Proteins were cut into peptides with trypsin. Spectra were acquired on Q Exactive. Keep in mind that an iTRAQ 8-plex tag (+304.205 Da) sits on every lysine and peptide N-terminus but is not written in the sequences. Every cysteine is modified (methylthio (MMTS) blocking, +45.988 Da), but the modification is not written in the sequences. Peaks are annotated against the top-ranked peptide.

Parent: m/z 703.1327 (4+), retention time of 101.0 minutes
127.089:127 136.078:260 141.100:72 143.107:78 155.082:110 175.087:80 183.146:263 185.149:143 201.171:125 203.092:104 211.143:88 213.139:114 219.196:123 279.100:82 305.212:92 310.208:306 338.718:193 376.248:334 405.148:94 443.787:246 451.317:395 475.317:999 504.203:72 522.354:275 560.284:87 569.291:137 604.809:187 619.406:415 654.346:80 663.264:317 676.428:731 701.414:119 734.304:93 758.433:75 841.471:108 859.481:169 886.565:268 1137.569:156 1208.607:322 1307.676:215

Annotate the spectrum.
mz,ion
451.317,y1 +K
522.354,y2 +A
619.406,y3 +P
310.208,y3++
676.428,y4 +G
338.718,y4++
886.565,y6 +PI
443.787,y6++
376.248,b1 +A
475.317,b2 +V
701.414,b4 +PE
758.433,b5 +G
859.481,b6 +T
1137.569,b8 +YD
1208.607,b9 +A
1307.676,b10 +V
841.471,b6-H2O
155.082,int(GP)
211.143,int(PI)
663.264,int(PEGTYD)
305.212,tag ion

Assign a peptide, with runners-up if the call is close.
1. AVPEGTYDAVIVDSSDPIGPAK - 99%

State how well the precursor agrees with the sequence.
The computed m/z is 703.1324; the error is therefore +0.4 ppm.